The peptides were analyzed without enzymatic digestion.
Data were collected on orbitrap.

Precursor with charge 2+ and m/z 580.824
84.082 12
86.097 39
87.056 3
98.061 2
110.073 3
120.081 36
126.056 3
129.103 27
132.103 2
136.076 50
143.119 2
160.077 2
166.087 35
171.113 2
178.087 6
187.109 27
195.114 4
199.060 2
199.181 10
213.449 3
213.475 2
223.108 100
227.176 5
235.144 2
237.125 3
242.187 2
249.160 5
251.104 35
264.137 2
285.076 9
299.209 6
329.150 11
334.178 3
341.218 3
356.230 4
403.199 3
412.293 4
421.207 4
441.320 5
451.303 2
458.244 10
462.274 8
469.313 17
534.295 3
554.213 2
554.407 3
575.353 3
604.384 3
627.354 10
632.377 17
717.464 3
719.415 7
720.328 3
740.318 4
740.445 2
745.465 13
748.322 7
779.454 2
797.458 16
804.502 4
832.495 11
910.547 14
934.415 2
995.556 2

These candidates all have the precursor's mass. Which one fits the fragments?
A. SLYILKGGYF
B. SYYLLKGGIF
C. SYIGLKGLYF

The answer is SYIGLKGLYF, option C.

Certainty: 99%
What each peak is: 84.082 [imm K-NH3]; 86.097 [imm L/I]; 120.081 [imm F]; 136.076 [imm Y]; 143.119 [int IG-CO]; 166.087 [y1]; 171.113 [int IG]; 223.108 [a2]; 242.187 [int LK]; 251.104 [b2]; 299.209 [int GLK]; 329.150 [y2]; 334.178 [int YIG]; 356.230 [int GLKG]; 403.199 [b4-H2O]; 412.293 [int IGLK]; 421.207 [b4]; 462.274 [int KGLY]; 534.295 [b5]; 627.354 [y5]; 719.415 [b7]; 740.445 [y6]; 797.458 [y7]; 804.502 [a8]; 832.495 [b8]; 910.547 [y8]; 995.556 [b9]